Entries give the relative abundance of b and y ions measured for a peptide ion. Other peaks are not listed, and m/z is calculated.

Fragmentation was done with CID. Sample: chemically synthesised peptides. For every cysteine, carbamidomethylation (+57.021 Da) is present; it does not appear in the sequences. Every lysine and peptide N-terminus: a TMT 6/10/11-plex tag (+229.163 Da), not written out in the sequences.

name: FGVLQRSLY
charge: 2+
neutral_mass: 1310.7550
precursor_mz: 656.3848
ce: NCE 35
Product m/z;Relative;annotation
565.8478;1.000;b8 2+
935.5309;0.369;y8
465.7898;0.338;b6 2+
646.4125;0.338;b4
533.3285;0.292;b3
509.3058;0.277;b7 2+
774.4711;0.185;b5
377.2386;0.154;b1
779.4410;0.138;y6
434.2601;0.123;b2
538.2984;0.092;y4
878.5094;0.062;y7
295.1652;0.046;y2
666.3569;0.046;y5
468.2691;0.015;y8 2+
1017.6043;0.015;b7

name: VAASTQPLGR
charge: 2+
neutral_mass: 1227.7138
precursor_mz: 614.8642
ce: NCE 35
Product m/z;Relative;annotation
900.4897;1.000;y9
787.4511;0.690;b6
329.2386;0.440;b1
829.4526;0.360;y8
442.2773;0.300;y4
400.2757;0.280;b2
758.4155;0.260;y7
471.3128;0.240;b3
558.3448;0.140;b4
1054.6094;0.120;b9
659.3926;0.110;b5
671.3835;0.100;y6
997.5880;0.080;b8
570.3358;0.060;y5
285.6715;0.030;y5 2+
175.1190;0.020;y1
232.1404;0.020;y2
884.5039;0.010;b7

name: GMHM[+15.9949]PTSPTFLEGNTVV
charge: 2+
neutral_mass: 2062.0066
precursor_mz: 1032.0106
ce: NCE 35
Product m/z;Relative;annotation
923.9369;1.000;b15 2+
873.4131;0.774;b14 2+
973.4711;0.726;b16 2+
787.8809;0.597;b12 2+
702.3265;0.452;b4
987.4589;0.274;b7
555.2911;0.226;b3
1361.6947;0.226;y13
1445.7119;0.226;b11
723.3596;0.194;b11 2+
900.4269;0.194;b6
816.3916;0.177;b13 2+
1332.6278;0.161;b10
1076.5623;0.129;y10
666.8176;0.113;b10 2+
1574.7544;0.113;b12
1185.5593;0.097;b9
731.3934;0.048;y7
878.4618;0.048;y8
418.2321;0.032;b2
618.3093;0.032;y6
1163.5942;0.032;y11
1508.7301;0.032;y14
593.2833;0.016;b9 2+
799.3792;0.016;b5
1631.7759;0.016;b13

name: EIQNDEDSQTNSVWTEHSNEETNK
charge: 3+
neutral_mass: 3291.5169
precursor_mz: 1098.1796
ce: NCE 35
Product m/z;Relative;annotation
1073.4949;1.000;b7
1050.5265;0.860;y7
829.4253;0.570;b5
802.3811;0.550;y11 2+
1187.5854;0.530;y8
1603.7550;0.440;y11
963.4944;0.410;y6
1232.5568;0.400;y19 2+
1689.7765;0.400;b13
1110.5220;0.390;y17 2+
1165.5221;0.380;b18 2+
1351.5862;0.380;b21 2+
1417.6757;0.360;y10
958.4679;0.340;b6
720.4089;0.330;y4
1287.0649;0.330;b20 2+
895.4313;0.320;y13 2+
1316.6279;0.310;y9
1288.5854;0.300;b9
591.3663;0.280;y3
1067.0060;0.270;y16 2+
849.4515;0.250;y5
594.2963;0.220;y8 2+
1467.6630;0.220;y23 2+
1002.9766;0.210;y15 2+
1160.5269;0.200;b8
1459.1315;0.200;b23 2+
600.3555;0.190;b3
1122.0061;0.190;b17 2+
1402.1101;0.180;b22 2+
714.3984;0.170;b4
1503.6760;0.160;b11
1222.5436;0.150;b19 2+
376.2757;0.140;y1
952.4528;0.130;y14 2+
1389.6332;0.130;b10
1590.7081;0.130;b12
472.2969;0.120;b2
490.3187;0.120;y2
1347.0917;0.120;y21 2+
709.3415;0.110;y10 2+
1168.0354;0.110;y18 2+
1290.0702;0.110;y20 2+
1875.8558;0.110;b14
359.2128;0.100;b1
851.9153;0.090;y12 2+
658.8176;0.080;y9 2+
525.7669;0.070;y7 2+
1411.1210;0.070;y22 2+
482.2509;0.060;y6 2+
1976.9034;0.050;b15
1702.8234;0.040;y12
1903.8983;0.030;y14
360.7081;0.010;y4 2+
1789.8555;0.010;y13

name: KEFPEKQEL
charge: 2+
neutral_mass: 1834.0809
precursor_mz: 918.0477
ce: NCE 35
Product m/z;Relative;annotation
852.5004;1.000;b8 2+
972.5563;0.420;y6
787.9791;0.400;b7 2+
716.4707;0.350;b2
723.9498;0.350;b6 2+
746.4610;0.330;y4
1119.6248;0.310;y7
863.5391;0.300;b3
1089.6345;0.280;b5
587.4281;0.200;b1
1248.6674;0.180;y8
875.5035;0.040;y5
545.3209;0.020;b5 2+
486.7818;0.010;y6 2+
560.3160;0.010;y7 2+
960.5919;0.010;b4
1446.8923;0.010;b6

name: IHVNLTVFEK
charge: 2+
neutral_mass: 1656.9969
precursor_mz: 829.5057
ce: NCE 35
Product m/z;Relative;annotation
1079.6299;1.000;y7
1315.7572;0.860;y9
480.3132;0.670;b2
652.3867;0.630;y3
343.2543;0.570;b1
751.4551;0.570;y4
852.5028;0.570;y5
1178.6982;0.570;y8
579.3816;0.520;b3
806.5086;0.490;b5
658.3822;0.440;y9 2+
376.2757;0.430;y1
693.4245;0.370;b4
965.5869;0.320;y6
1282.7357;0.290;b9
505.3183;0.260;y2
1006.6247;0.210;b7
1153.6931;0.180;b8
907.5563;0.140;b6
641.8715;0.050;b9 2+
503.8160;0.030;b7 2+
577.3502;0.020;b8 2+
540.3185;0.010;y7 2+

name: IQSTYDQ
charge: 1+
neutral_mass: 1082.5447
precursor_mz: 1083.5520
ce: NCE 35
Product m/z;Relative;annotation
937.4828;1.000;b6
822.4559;0.140;b5
659.3926;0.130;b4
471.3128;0.110;b2
558.3448;0.070;b3
343.2543;0.030;b1
741.3050;0.020;y6

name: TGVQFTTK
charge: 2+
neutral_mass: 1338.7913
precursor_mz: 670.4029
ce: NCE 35
Product m/z;Relative;annotation
853.4981;1.000;y5
725.4395;0.900;y4
615.3663;0.830;b4
487.3078;0.790;b3
578.3711;0.790;y3
1009.5880;0.740;y7
376.2757;0.730;y1
388.2393;0.490;b2
762.4348;0.490;b5
477.3234;0.450;y2
863.4824;0.320;b6
331.2179;0.300;b1
964.5301;0.300;b7
952.5665;0.200;y6
505.2976;0.030;y7 2+
476.7869;0.020;y6 2+

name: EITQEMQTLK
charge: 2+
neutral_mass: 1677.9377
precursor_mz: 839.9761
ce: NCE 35
Product m/z;Relative;annotation
830.4457;1.000;b5
1207.6554;0.943;y8
359.2128;0.745;b1
376.2757;0.736;y1
701.4031;0.642;b4
978.5491;0.642;y6
590.4075;0.613;y3
472.2969;0.594;b2
1089.5448;0.594;b7
849.5065;0.538;y5
961.4862;0.500;b6
1320.7395;0.481;y9
489.3598;0.425;y2
1106.6077;0.406;y7
1190.5924;0.406;b8
718.4661;0.358;y4
573.3445;0.340;b3
1303.6765;0.255;b9
489.7782;0.038;y6 2+